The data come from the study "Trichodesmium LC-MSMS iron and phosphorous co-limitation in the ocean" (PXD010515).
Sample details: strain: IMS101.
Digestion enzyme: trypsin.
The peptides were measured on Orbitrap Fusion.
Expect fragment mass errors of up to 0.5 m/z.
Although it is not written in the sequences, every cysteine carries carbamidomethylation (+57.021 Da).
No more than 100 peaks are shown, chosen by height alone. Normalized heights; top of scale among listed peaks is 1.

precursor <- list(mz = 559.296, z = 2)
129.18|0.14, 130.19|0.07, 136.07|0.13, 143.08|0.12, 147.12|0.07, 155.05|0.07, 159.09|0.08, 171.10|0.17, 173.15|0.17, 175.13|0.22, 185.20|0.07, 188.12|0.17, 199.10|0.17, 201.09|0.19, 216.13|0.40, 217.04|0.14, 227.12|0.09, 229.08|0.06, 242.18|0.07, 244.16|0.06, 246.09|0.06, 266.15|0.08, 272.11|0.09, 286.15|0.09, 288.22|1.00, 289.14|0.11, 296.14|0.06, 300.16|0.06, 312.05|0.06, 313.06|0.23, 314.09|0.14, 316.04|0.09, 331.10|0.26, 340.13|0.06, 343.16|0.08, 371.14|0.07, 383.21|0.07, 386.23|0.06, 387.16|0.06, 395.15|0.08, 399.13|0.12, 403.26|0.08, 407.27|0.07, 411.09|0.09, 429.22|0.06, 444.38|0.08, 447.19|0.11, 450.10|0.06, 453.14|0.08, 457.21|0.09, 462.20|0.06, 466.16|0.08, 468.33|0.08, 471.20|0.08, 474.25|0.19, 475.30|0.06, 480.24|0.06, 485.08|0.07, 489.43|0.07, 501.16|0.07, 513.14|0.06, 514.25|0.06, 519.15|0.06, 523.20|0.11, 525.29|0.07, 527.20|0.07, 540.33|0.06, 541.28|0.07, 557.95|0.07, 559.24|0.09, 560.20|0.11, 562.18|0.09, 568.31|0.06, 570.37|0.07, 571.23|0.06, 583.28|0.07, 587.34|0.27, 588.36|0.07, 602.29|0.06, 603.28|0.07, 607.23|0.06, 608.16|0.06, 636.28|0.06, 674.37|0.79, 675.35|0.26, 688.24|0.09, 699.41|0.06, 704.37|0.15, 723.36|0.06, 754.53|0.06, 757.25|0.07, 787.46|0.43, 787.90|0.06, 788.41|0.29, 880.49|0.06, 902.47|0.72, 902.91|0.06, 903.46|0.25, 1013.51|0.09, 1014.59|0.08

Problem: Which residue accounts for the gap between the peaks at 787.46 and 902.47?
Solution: Observed 115.01, residue mass 115.03, matched to aspartate (D).

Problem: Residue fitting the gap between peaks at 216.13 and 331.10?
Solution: Peak-to-peak difference 114.97; matches aspartate (D), residue mass 115.03.

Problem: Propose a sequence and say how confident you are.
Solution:
1) NTDISLADLR (prob. 99%)

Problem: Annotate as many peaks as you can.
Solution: 175.13 y1, 188.12 a2, 199.10 b2-NH3, 216.13 b2, 288.22 y2, 313.06 b3-H2O, 331.10 b3, 386.23 y3-NH3, 403.26 y3, 457.21 y4-NH3, 474.25 y4, 475.30 y4 isotope, 513.14 b5-H2O, 514.25 b5-NH3, 570.37 y5-NH3, 587.34 y5, 588.36 y5 isotope, 674.37 y6, 675.35 y6 isotope, 787.46 y7, 902.47 y8

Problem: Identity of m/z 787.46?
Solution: Peak at m/z 787.46, assigned y7: the last 7 residues (ISLADLR), charge 1+.